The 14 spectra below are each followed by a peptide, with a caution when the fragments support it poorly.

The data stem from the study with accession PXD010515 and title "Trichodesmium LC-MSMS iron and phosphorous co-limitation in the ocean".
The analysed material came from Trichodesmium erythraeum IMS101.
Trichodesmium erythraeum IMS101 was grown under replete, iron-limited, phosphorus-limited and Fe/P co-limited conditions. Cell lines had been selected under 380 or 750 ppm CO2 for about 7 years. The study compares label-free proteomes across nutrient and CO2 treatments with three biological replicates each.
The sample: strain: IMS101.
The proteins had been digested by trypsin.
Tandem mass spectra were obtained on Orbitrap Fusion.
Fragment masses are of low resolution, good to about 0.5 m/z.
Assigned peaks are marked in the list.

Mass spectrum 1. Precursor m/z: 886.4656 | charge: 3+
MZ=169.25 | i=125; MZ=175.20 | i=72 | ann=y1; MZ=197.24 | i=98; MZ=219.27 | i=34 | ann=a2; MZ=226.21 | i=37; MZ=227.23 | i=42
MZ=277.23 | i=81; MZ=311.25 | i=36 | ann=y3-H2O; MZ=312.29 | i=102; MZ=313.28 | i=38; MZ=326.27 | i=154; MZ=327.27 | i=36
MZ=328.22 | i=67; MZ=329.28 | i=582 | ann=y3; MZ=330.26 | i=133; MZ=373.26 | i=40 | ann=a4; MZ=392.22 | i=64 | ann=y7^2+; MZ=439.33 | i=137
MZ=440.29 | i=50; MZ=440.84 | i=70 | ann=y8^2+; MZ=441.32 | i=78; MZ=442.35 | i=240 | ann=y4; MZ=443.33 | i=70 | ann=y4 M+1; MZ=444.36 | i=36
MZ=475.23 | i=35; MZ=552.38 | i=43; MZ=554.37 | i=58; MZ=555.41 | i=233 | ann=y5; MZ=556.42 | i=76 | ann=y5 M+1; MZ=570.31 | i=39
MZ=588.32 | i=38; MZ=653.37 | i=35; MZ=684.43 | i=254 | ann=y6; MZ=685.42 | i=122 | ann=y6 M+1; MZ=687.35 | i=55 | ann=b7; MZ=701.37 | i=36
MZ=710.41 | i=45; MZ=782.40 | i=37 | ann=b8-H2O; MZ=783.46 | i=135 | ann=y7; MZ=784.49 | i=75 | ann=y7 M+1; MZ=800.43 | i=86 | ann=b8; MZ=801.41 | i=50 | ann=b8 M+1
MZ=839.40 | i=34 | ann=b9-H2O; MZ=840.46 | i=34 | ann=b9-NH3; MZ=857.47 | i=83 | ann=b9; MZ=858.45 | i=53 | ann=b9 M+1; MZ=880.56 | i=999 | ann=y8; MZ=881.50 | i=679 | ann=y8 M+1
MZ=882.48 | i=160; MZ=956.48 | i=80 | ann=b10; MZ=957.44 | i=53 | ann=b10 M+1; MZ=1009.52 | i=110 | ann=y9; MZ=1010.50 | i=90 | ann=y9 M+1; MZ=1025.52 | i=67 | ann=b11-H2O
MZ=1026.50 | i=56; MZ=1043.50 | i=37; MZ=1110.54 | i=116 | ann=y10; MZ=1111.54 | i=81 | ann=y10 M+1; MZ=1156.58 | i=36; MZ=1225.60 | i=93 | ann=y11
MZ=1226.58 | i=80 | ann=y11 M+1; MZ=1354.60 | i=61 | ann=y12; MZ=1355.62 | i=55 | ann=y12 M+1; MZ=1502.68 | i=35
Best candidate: VFGPASQLGVSLFEDTEPVELLPGR
Reliability: 99%
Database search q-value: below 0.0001

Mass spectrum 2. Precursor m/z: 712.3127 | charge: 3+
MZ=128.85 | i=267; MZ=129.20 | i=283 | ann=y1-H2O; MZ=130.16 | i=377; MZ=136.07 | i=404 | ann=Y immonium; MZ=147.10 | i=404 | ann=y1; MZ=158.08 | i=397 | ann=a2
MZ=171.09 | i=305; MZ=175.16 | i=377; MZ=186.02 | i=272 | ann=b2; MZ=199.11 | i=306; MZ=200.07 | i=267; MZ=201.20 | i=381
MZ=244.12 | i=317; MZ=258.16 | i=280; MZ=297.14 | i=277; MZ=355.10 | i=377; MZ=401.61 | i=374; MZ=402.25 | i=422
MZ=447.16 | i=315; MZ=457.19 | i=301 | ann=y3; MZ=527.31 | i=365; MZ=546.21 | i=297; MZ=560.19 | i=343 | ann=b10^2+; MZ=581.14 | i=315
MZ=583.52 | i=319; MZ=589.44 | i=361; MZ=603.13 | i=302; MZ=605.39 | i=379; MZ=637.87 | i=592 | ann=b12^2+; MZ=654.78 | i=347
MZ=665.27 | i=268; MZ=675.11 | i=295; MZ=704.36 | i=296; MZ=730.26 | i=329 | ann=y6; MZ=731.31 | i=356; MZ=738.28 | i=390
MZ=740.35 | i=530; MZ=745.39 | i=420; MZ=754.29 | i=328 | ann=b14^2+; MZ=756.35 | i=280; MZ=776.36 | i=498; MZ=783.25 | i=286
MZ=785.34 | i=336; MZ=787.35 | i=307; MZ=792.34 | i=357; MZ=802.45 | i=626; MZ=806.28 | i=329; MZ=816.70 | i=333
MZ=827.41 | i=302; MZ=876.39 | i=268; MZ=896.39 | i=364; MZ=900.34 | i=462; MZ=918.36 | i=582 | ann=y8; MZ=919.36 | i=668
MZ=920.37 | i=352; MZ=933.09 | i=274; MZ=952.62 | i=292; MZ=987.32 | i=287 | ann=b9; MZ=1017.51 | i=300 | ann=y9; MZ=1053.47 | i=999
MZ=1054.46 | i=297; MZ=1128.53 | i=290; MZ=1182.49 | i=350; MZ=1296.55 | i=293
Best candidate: NAPEQVSNM[Oxidation]MVGMTGDFYK
Reliability: 60%
Other possibilities: NAPEQVSNMM[Oxidation]VGMTGDFYK - 30%

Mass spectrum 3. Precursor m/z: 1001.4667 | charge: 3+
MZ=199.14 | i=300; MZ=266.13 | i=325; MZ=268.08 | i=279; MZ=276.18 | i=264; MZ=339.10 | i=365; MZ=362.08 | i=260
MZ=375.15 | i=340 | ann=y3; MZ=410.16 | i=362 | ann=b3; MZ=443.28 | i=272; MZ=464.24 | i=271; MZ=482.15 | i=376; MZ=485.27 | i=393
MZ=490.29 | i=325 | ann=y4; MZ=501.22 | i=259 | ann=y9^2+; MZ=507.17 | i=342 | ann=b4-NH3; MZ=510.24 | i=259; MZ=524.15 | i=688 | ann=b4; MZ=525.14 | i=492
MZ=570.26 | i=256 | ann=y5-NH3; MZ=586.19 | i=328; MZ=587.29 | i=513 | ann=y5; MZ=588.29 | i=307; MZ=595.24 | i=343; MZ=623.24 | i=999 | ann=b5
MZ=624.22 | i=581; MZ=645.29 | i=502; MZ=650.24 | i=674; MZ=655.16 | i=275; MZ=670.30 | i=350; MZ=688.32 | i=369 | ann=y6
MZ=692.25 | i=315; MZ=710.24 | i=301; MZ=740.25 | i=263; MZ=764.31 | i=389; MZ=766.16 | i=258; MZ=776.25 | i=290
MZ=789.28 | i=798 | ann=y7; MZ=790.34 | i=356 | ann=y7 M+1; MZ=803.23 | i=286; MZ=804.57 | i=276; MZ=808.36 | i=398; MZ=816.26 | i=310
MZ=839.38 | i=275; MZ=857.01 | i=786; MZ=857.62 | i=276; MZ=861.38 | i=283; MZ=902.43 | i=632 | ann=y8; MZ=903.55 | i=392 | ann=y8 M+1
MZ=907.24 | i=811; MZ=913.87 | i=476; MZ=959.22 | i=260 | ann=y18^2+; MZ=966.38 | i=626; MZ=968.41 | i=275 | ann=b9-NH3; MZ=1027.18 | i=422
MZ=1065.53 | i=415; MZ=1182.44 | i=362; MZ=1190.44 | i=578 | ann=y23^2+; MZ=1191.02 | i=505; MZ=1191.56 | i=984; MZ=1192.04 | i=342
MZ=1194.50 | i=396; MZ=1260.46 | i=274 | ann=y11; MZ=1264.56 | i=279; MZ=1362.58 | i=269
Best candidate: M[Oxidation]DFNVPPAPTADNPTGTC[Carbamidomethyl]VVLTTPDAER
Reliability: 90%
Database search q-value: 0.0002

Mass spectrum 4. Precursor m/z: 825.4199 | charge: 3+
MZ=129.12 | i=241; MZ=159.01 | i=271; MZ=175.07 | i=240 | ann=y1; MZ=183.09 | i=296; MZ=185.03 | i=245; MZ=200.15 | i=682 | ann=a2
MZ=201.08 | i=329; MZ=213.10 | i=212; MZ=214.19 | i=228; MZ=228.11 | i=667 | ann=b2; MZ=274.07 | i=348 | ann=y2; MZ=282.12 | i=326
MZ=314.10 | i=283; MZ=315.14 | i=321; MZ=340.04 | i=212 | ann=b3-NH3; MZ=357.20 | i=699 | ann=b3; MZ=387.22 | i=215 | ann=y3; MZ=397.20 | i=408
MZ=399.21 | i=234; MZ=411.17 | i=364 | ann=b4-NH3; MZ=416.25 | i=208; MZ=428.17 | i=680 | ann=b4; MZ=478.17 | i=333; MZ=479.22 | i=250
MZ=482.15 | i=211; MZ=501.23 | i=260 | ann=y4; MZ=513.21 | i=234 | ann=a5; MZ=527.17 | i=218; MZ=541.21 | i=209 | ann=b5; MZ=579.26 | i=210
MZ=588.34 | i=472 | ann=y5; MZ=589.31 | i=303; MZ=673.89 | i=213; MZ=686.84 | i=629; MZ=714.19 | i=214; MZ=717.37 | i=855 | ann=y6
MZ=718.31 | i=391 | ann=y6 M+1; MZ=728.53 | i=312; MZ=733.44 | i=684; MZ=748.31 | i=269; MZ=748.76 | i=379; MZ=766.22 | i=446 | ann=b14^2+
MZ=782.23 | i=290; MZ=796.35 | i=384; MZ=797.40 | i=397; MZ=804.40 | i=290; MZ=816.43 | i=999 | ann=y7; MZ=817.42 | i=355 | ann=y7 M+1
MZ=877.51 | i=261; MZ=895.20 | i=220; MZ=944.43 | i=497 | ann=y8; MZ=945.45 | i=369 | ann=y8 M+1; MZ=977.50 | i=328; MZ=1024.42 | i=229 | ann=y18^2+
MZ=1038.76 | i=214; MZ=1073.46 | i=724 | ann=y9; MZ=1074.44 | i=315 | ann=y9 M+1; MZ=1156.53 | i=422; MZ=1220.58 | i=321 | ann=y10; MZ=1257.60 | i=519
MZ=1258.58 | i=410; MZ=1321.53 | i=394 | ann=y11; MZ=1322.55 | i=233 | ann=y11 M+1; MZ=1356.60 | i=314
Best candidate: NLEAIVDPTTVTM[Oxidation]EQVESNIVR
Reliability: 99%
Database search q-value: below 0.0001

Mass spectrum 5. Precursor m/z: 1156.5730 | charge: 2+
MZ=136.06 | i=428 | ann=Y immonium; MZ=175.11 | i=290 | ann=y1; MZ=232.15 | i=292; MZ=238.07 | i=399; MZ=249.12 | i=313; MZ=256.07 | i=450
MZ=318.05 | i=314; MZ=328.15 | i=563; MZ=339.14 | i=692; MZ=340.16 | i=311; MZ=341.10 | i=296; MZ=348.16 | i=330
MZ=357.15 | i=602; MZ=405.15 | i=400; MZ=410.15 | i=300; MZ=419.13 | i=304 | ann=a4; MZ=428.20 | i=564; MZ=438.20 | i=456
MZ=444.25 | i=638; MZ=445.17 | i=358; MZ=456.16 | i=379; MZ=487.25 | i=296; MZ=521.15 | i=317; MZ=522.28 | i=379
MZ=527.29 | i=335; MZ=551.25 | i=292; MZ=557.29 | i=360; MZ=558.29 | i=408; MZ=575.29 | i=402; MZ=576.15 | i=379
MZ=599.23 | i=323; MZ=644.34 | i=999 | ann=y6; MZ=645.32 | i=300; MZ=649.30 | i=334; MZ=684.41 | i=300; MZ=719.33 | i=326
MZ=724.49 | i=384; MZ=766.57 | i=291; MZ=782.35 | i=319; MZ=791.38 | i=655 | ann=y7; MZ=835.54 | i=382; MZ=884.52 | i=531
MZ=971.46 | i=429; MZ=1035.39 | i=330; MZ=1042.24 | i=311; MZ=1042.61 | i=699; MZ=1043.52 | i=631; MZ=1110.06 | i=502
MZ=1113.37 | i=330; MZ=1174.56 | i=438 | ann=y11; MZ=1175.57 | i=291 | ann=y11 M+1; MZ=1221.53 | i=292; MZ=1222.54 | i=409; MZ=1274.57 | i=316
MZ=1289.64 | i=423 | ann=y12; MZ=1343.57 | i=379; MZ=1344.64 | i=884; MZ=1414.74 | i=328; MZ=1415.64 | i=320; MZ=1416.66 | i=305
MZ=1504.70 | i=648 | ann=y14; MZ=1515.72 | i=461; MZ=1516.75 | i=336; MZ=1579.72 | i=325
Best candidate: GEYPFTITNDGVNIFPLGAMR
Reliability: 90%
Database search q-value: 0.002

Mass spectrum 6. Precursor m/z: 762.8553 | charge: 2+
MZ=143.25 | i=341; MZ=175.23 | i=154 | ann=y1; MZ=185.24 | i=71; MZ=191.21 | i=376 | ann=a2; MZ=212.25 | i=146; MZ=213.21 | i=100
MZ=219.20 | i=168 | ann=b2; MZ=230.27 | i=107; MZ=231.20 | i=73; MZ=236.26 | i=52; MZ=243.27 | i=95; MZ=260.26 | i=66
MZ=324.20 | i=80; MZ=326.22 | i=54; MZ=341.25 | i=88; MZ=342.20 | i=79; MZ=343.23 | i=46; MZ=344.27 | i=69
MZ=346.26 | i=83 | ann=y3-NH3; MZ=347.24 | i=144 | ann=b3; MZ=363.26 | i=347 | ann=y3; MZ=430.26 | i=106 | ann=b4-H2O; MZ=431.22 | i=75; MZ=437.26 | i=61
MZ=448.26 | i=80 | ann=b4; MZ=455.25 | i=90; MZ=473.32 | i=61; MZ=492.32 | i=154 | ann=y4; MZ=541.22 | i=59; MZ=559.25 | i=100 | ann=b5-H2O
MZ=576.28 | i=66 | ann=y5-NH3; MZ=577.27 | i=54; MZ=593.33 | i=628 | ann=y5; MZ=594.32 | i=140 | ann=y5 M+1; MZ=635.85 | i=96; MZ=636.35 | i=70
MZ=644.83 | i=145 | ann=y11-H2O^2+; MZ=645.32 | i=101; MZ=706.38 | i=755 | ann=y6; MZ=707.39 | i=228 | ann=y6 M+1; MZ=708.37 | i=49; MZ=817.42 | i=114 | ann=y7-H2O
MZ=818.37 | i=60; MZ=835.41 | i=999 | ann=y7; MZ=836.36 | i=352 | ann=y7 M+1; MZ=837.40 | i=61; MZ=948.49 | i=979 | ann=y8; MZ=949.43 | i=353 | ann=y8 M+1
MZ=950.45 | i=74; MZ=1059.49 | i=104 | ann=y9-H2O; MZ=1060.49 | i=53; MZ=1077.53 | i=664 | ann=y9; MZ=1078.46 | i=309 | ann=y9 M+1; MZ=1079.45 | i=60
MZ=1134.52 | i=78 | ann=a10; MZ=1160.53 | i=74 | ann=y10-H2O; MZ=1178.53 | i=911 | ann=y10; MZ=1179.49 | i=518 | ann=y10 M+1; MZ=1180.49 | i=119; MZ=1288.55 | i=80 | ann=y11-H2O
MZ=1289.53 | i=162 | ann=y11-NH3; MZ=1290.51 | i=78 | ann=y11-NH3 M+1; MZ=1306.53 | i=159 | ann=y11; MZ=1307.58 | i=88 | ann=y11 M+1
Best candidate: SMQTELEITEGMR
Reliability: 99%
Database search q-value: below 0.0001

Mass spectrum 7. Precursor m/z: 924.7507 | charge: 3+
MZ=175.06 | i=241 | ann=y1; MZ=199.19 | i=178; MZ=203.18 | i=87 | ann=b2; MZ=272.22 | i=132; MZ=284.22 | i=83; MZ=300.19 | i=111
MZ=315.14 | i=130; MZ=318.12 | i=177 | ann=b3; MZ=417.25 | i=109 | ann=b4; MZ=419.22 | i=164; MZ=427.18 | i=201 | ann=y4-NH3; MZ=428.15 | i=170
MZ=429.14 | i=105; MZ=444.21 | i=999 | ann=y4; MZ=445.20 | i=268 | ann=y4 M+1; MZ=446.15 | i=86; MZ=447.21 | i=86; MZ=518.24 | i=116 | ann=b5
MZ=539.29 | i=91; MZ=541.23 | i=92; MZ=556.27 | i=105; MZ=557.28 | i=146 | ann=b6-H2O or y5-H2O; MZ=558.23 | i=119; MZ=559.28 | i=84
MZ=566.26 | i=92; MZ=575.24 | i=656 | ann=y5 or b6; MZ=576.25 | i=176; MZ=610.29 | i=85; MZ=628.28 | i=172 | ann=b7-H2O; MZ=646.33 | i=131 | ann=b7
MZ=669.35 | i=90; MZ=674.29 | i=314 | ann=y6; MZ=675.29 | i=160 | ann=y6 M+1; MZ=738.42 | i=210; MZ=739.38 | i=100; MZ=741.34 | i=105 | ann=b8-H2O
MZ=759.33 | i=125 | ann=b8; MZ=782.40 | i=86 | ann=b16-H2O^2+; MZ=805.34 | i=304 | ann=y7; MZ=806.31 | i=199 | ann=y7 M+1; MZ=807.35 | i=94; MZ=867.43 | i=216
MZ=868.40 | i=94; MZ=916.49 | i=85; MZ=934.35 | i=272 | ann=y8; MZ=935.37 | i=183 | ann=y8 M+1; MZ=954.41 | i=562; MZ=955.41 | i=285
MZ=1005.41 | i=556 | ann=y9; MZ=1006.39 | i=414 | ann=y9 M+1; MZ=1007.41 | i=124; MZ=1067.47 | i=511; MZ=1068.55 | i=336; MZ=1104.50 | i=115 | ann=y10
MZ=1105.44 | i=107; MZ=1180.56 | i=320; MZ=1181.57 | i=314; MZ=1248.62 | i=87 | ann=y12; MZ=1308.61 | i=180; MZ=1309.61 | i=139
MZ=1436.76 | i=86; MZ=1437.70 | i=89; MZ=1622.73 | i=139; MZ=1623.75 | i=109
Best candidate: TTDVTGAIESFTADDGSVAEMVMPGDR
Reliability: 99%
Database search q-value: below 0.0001

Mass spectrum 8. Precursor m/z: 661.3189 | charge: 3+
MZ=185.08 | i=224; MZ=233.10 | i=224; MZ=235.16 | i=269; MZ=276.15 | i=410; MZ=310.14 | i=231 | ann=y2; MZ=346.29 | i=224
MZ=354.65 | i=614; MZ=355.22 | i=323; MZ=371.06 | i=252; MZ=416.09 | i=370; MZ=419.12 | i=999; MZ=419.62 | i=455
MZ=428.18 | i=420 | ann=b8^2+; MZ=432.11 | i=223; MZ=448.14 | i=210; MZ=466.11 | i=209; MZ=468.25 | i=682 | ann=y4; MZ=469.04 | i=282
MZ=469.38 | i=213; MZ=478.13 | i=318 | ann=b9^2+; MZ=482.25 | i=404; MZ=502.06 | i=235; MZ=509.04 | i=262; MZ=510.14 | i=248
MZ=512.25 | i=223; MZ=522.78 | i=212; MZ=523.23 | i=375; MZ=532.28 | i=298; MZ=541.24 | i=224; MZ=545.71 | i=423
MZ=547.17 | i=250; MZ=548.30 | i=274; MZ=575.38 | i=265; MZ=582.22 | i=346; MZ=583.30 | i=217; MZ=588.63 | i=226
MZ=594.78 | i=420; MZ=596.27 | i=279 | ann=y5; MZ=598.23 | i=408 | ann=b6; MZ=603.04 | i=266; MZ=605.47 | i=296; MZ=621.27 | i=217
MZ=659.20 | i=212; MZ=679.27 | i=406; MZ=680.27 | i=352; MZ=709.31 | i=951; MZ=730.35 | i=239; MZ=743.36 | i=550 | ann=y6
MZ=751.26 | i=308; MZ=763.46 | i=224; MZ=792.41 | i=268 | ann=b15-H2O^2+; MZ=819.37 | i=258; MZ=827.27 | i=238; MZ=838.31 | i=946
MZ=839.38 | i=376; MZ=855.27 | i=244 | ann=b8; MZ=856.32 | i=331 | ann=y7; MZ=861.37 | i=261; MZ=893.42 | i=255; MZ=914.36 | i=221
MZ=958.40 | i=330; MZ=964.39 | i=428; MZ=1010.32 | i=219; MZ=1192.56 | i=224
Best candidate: QGFGHAQEVATLM[Oxidation]QSAYK
Reliability: 90%
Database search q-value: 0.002

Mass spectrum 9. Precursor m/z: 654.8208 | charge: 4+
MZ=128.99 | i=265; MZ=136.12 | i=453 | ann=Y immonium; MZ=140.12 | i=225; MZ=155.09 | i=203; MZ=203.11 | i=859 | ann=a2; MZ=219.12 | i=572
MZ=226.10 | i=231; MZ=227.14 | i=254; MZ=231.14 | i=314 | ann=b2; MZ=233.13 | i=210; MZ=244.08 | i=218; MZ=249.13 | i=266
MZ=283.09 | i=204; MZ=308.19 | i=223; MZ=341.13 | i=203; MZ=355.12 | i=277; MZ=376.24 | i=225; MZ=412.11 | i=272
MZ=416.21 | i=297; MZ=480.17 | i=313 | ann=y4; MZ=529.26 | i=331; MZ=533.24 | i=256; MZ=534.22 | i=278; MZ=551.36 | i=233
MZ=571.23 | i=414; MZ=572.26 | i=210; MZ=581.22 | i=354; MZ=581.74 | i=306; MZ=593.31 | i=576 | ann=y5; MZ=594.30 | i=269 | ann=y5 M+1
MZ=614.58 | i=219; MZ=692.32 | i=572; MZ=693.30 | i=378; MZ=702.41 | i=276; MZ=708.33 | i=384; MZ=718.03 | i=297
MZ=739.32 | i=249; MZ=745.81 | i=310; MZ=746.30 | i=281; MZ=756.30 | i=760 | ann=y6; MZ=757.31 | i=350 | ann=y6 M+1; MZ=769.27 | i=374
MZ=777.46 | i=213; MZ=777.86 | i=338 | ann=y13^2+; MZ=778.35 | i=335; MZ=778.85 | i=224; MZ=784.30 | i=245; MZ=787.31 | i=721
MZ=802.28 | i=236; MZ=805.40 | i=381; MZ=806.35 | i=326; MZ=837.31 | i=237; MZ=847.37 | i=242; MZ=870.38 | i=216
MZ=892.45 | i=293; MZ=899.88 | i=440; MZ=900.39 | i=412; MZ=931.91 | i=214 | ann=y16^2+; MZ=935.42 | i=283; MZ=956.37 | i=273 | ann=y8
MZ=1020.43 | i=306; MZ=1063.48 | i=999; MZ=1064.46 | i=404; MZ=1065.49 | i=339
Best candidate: TEGPQELGIHPEEDKSIYIM[Oxidation]TGR
Reliability: 90%
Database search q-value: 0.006

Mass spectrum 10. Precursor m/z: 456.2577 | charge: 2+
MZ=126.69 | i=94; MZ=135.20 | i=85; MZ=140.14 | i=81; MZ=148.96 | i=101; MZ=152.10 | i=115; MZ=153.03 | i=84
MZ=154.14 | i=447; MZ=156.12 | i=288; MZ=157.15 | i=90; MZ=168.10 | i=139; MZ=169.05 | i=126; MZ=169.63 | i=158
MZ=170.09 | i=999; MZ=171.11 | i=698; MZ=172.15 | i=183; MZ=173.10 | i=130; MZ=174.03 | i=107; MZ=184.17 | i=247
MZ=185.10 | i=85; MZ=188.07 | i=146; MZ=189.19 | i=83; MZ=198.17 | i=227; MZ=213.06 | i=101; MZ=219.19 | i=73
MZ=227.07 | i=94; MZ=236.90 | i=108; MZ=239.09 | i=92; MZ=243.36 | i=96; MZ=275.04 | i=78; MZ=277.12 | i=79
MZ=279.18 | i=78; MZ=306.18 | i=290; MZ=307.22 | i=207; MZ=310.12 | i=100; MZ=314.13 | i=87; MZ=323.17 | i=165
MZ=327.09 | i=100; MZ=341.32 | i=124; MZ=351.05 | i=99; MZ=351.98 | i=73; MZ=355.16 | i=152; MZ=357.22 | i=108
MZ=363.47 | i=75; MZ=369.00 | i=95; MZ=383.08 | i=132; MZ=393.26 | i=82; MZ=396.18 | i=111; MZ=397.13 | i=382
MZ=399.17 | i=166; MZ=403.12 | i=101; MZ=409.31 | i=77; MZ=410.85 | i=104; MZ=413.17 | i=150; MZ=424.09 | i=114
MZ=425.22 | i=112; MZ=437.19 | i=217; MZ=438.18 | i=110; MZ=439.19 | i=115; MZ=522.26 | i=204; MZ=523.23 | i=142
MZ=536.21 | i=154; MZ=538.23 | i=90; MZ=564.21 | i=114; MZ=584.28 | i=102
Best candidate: unknown

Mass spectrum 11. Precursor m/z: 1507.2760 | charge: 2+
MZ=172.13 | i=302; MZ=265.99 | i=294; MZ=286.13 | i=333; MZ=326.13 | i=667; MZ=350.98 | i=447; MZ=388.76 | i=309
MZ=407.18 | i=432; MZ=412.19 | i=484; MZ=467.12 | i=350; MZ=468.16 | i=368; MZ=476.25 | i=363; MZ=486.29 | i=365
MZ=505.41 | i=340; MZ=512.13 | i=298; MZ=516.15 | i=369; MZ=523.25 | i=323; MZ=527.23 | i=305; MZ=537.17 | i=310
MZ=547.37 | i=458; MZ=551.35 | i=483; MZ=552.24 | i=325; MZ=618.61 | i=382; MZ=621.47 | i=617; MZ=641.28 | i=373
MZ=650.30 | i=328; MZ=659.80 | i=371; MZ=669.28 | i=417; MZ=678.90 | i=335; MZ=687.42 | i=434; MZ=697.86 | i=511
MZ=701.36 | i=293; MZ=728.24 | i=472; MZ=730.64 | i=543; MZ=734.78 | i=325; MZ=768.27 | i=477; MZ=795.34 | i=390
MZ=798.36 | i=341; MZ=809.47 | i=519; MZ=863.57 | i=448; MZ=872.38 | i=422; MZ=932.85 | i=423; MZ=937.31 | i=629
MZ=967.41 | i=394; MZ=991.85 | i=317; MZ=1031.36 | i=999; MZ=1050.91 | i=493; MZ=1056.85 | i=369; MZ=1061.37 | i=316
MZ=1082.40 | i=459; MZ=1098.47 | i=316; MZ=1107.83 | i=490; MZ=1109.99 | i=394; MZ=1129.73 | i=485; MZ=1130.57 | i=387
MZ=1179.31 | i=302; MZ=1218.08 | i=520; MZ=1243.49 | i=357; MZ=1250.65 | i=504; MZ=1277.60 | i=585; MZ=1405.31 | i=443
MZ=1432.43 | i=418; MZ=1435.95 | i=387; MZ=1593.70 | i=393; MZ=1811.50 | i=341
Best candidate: no reliable match

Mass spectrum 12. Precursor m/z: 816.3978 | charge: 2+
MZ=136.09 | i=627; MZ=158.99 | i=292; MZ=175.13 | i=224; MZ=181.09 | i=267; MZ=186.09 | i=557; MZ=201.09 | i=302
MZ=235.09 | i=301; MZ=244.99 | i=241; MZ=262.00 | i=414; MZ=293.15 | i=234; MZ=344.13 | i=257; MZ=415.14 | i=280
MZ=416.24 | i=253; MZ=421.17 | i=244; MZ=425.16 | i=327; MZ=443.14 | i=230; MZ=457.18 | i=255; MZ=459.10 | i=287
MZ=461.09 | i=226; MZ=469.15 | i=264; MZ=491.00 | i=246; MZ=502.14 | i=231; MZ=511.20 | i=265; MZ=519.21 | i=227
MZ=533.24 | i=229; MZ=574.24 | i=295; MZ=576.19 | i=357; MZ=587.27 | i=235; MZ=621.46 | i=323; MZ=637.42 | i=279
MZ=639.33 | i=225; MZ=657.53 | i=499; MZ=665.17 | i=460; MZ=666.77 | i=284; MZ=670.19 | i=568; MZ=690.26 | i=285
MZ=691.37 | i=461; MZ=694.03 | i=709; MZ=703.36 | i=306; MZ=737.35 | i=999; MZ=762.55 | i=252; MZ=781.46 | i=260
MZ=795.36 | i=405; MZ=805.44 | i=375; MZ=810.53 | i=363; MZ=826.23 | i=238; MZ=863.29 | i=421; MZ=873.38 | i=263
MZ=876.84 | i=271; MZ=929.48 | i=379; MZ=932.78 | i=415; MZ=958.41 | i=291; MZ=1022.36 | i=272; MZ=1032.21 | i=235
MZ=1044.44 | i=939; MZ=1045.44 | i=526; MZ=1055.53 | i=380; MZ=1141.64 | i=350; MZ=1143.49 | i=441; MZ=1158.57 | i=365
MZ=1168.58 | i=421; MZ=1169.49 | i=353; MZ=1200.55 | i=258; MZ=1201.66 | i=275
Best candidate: no confident match

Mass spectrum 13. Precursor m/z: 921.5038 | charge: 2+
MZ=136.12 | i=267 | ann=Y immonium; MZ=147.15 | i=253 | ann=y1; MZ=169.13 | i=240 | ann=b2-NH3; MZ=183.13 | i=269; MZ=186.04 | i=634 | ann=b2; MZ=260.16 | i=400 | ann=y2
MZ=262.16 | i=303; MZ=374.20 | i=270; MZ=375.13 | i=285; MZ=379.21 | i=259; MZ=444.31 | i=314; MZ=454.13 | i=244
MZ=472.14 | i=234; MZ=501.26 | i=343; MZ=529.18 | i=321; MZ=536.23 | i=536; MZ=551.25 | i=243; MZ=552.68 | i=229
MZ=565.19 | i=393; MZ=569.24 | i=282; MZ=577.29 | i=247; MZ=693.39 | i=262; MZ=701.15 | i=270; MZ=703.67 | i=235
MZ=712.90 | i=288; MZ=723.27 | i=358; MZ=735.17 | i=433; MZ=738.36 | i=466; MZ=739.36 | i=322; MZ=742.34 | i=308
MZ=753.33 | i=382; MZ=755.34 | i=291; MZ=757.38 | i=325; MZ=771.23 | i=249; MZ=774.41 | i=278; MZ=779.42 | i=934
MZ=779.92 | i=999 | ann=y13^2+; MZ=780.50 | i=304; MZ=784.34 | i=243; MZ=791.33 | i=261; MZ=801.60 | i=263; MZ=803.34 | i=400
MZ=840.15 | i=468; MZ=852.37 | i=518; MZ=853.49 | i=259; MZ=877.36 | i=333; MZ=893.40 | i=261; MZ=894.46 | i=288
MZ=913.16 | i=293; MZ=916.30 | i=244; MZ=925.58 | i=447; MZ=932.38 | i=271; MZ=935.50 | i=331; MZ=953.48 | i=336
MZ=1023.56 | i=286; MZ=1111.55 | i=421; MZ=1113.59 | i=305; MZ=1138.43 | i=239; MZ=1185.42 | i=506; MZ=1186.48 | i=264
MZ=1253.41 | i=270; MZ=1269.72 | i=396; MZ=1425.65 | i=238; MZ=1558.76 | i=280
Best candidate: ANVPPLDLTQQYEIIK
Reliability: 50%
Other possibilities: something unlisted - 50%

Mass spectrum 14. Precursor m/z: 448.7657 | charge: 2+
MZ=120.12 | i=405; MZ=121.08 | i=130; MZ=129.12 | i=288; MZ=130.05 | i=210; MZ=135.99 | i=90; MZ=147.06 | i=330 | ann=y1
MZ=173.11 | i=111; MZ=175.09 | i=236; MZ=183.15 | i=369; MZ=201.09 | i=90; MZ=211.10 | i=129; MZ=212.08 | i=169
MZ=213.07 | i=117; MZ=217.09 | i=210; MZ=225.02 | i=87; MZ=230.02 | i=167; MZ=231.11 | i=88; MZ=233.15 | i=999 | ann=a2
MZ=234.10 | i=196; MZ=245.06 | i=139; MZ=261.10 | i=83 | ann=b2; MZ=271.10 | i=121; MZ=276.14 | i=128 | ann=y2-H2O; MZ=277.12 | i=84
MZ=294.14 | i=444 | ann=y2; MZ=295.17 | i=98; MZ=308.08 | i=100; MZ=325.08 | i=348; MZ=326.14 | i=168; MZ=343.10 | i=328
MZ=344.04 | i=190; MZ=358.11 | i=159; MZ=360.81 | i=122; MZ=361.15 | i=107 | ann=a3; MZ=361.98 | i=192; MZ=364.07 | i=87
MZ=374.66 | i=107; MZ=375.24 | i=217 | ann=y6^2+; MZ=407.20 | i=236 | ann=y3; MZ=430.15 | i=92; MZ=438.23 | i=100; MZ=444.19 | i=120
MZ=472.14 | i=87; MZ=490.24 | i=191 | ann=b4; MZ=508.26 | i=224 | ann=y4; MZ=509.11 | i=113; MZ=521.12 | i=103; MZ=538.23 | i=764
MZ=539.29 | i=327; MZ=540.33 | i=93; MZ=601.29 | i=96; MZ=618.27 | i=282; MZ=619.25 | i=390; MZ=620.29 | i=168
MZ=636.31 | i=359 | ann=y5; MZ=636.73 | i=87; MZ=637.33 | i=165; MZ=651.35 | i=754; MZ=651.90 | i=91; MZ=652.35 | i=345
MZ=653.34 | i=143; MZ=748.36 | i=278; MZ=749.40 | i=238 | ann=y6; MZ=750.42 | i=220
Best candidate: FIQTLFK
Reliability: 95%
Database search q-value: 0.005